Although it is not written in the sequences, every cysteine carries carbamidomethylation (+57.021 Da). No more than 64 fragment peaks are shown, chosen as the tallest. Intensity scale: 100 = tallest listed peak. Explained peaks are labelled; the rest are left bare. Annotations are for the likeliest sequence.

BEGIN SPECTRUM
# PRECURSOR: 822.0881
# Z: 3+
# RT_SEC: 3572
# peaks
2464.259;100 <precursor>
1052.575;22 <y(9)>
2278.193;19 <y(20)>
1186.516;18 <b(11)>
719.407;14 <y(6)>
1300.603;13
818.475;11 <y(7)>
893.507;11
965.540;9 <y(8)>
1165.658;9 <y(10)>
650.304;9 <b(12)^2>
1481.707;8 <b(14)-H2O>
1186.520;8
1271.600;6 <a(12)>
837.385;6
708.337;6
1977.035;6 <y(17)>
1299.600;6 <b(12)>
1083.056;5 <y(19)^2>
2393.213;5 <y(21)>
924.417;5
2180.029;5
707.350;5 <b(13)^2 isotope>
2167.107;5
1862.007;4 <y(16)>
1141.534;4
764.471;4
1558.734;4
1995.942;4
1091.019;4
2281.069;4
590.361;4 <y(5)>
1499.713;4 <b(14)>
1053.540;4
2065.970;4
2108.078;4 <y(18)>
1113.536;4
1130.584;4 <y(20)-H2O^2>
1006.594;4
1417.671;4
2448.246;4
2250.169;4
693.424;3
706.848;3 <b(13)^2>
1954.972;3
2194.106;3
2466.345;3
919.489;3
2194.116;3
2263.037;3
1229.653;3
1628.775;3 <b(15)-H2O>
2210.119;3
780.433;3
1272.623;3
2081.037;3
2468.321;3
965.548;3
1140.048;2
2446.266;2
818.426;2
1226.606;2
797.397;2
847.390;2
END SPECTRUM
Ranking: {"ADLGMDSRPENIISFVESSLKR": "very high"}
Calculated mass: 2463.2428 Da
Precursor mass error: -0.1 ppm
Explained intensity: 63%
Backbone bonds with an ion: 13 of 21
Protein match: Aldo/keto reductase (D1632_08255, A0A3M7LDN6)
Protein's organism: Chryseobacterium nematophagum
Order taken from the database: S7-N11, S18-R22
Looks chimeric with: IPNIIAAAEITNADAIHPGYGFLSENANFSR (4+, m/z 822.42): b(8) 764.471, y(7) 837.385, b(9) 893.507, y(8) 924.417, b(10) 1006.594, y(14) 1558.734, y(19) 2065.970, y(20) 2180.029, b(22) 2250.169, y(21) 2281.069

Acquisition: Source organism: Chryseobacterium nematophagum. Digest: trypsin. The spectra were recorded on timsTOF HT.